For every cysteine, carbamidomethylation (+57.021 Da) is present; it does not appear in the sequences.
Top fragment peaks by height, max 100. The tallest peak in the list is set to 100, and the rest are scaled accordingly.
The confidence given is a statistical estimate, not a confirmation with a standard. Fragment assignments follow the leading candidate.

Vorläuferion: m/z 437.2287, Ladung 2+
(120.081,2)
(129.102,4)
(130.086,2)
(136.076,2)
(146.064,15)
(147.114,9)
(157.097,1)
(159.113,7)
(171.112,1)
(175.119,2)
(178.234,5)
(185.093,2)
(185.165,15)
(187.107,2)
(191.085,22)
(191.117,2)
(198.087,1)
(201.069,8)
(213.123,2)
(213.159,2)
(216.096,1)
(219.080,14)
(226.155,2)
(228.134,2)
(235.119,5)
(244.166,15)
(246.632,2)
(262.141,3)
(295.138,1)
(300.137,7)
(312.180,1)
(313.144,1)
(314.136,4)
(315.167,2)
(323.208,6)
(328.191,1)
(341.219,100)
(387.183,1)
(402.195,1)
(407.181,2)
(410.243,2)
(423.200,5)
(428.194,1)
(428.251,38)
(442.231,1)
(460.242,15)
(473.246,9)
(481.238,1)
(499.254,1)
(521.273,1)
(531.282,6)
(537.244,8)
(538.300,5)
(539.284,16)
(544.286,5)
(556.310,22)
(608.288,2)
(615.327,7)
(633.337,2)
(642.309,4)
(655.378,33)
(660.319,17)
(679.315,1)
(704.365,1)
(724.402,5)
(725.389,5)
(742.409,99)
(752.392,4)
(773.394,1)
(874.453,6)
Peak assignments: 129.102 is y1-H2O, 130.086 is y1-NH3, 147.114 is y1, 157.097 is SP-CO internal, 159.113 is SV-CO internal, 185.093 is SP internal, 187.107 is SV internal, 191.085 is a2, 201.069 is b2-H2O, 219.080 is b2, 226.155 is y2-H2O, 228.134 is VQ internal, 244.166 is y2, 300.137 is b3-H2O, 315.167 is SVQ internal, 323.208 is y3-H2O, 328.191 is y6^2+, 341.219 is y3, 402.195 is SVQS internal, 410.243 is y4-H2O, 428.194 is b4-H2O, 428.251 is y4, 538.300 is y5-H2O, 539.284 is y5-NH3, 556.310 is y5, 655.378 is y6, 724.402 is y7-H2O, 725.389 is y7-NH3, 742.409 is y7
Candidates:
1. MSVQSPPK 0.99
Mods: none; Formula: C37H64N10O12S; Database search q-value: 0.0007; Observed mass: 872.443 Da

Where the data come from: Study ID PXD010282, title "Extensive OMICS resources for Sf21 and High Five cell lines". The study covers Spodoptera frugiperda and Trichoplusia ni. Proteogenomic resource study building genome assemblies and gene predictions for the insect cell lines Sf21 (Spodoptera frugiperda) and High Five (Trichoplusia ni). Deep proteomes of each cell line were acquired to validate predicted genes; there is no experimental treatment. Conditions of this sample: strain: High Five; material: cells; extract: tryptic peptides, high pH reversed-phase prefractionated; method: MaxQuant Andromeda peak list, HCD FTMS. The protease used was trypsin. The peak lists were processed by MaxQuant, which moves fragments of known charge to their 1+ m/z.